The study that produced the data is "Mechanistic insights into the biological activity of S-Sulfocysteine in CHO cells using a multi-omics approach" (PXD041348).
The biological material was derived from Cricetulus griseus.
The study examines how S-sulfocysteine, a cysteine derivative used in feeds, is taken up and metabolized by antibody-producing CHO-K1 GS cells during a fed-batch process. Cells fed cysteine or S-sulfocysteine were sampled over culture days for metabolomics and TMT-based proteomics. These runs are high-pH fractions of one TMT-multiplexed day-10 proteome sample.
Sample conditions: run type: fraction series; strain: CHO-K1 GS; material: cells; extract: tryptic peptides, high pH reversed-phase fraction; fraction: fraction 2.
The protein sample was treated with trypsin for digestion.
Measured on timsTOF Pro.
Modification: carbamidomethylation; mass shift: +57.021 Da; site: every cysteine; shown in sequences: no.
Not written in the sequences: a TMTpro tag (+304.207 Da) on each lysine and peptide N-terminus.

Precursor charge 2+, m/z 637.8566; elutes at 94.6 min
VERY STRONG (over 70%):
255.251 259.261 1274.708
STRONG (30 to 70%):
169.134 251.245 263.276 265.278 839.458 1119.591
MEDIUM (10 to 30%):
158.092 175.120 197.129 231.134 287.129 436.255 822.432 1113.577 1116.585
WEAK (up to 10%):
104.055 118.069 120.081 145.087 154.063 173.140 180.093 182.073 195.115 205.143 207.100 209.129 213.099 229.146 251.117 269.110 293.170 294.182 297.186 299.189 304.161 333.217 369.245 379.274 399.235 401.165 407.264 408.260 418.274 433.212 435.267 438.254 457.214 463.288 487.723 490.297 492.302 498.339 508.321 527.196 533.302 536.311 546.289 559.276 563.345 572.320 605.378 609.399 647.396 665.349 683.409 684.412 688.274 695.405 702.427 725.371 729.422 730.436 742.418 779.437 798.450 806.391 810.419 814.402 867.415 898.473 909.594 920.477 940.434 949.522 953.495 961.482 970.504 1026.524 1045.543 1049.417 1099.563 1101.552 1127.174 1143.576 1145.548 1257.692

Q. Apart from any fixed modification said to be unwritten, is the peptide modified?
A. No, there is none to report.

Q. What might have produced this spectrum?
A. MPPVLEER
Match confidence: near certain

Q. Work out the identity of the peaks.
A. 175.12 y1; 304.16 y2; 433.21 y3; 546.29 y4; 742.42 y6; 839.46 y7; 436.26 b1; 533.30 b2; 729.42 b4; 158.09 y1-NH3; 725.37 y6-NH3; 822.43 y7-NH3; 408.26 a1; 1274.71 p; 104.06 immonium M

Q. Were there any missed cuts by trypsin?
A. None were missed.

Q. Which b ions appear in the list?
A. b1, b2 and b4.

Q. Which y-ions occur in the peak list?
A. y1, y2, y3, y4, y6 and y7.